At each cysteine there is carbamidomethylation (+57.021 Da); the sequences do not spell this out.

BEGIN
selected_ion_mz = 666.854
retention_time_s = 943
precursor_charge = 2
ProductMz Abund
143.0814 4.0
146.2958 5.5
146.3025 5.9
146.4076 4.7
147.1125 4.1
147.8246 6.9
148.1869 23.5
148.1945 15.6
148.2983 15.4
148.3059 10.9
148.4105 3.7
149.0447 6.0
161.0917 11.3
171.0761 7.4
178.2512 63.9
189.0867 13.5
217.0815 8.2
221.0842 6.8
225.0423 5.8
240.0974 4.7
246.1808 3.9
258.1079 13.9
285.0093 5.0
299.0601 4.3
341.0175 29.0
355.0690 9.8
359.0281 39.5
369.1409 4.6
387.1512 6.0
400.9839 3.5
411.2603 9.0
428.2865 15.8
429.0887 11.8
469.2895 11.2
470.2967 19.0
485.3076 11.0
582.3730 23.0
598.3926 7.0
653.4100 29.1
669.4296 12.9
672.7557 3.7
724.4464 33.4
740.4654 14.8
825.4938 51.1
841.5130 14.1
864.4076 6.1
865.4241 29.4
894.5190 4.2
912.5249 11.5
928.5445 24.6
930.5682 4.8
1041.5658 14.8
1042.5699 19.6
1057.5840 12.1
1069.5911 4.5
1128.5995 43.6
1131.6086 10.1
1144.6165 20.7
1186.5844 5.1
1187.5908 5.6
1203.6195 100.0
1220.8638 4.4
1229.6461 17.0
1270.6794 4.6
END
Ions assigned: y1 at 147.1125, y7 at 841.5130, y8 at 928.5445, z7 at 825.4938, z8 at 912.5249, z11 at 1229.6461, b2 at 217.0815, b11 at 1186.5844, c11 at 1203.6195, y4-18 at 485.3076, b4-18 at 387.1512, a2 at 189.0867, b11+i at 1187.5908
First choice: SETSSLPQKDLK [0.90]
Mods: none; Matched intensity: 28%; Backbone bonds with an ion: 5 of 11; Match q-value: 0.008; Protein match: Cilia- and flagella-associated protein 36 (CFAP36, Q96G28); Position in protein: 234-245; Organism: Homo sapiens; Measured neutral mass: 1331.693 Da

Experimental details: The sample comes from Homo sapiens. The enzyme used for digestion was trypsin. Recorded with EThcD fragmentation (instrument: Orbitrap Fusion Lumos).